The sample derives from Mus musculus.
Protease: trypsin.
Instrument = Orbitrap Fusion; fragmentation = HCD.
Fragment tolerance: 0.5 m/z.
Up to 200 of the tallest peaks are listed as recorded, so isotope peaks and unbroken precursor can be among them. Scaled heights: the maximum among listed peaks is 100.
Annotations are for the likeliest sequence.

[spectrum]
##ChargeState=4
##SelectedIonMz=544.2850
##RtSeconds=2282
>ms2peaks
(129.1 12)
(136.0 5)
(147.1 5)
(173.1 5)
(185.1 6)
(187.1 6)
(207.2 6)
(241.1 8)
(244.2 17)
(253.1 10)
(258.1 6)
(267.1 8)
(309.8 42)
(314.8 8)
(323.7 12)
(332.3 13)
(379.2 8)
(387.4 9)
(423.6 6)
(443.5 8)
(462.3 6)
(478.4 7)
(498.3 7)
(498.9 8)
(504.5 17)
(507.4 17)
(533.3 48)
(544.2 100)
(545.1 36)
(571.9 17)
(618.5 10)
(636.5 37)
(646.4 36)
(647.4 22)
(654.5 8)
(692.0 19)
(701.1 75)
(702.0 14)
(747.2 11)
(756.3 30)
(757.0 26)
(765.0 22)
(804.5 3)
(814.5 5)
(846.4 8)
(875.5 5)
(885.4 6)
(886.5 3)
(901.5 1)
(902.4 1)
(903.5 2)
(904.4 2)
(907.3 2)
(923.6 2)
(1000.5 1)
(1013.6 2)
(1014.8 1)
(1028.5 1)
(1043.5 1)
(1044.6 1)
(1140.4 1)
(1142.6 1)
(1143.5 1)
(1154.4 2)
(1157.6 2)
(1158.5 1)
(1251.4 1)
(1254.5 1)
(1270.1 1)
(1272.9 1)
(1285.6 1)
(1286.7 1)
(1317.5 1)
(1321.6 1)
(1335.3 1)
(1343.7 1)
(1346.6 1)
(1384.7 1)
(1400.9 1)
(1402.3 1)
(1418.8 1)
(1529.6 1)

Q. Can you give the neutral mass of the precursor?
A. A neutral mass of 2173.111 Da follows from (m/z − 1.00728) × 4.

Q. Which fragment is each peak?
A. 129.1 [y1-H2O], 147.1 [y1], 207.2 [a2], 244.2 [y2], 267.1 [b5++], 323.7 [b6++], 462.3 [b4], 498.3 [y9-H2O++], 504.5 [y13-H2O+++], 507.4 [y9++], 533.3 [b5], 571.9 [y10++ or y15+++], 636.5 [y11++], 646.4 [b6], 692.0 [y12-H2O++], 701.1 [y12++], 765.0 [y13++], 814.5 [y7], 875.5 [a8], 903.5 [b8], 1013.6 [y9], 1142.6 [y10]

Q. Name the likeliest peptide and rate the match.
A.
- SFRAALQEEEQASKQINPK (prob. 99%)

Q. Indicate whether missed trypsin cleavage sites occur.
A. Cleavage did not occur after R3 and K14; the total is 2.

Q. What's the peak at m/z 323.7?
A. For m/z 323.7, the assignment is b6++: the first 6 residues (SFRAAL), charge 2+.

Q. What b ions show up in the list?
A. b4, b5, b6 and b8.